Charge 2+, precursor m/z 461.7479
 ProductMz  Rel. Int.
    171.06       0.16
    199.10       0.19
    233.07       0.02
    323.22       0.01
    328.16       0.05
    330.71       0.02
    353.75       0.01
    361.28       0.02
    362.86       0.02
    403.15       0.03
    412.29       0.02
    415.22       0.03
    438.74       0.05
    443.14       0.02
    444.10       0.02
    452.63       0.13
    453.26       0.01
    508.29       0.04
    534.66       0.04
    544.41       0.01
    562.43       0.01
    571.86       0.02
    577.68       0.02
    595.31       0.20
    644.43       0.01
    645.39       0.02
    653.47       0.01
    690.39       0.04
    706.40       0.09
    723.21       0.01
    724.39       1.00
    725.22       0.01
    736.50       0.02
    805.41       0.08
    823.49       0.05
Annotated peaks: [(233.07, "y2"), (361.28, "y3"), (508.29, "y4"), (595.31, "y5"), (724.39, "y6"), (823.49, "y7"), (199.10, "b2"), (328.16, "b3"), (415.22, "b4"), (690.39, "b6"), (706.40, "y6-H2O"), (171.06, "a2"), (452.63, "prec-H2O^2"), (725.22, "y6 13C")]
Putative IDs:
1) VVESFKDV (0.99)
PTMs: none; Molecular formula: C42H67N9O14; Backbone bonds with an ion: 6 of 7; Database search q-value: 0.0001; Organism: Staphylococcus aureus; Measured neutral mass: 921.481 Da

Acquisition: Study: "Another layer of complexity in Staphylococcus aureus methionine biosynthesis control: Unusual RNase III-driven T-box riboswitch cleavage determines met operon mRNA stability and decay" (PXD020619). Species of origin: Staphylococcus aureus subsp. aureus str. Newman. The proteins underwent trypsin digestion. Precursor fragmentation: CID. Fragment masses are of low resolution, good to about 0.5 m/z.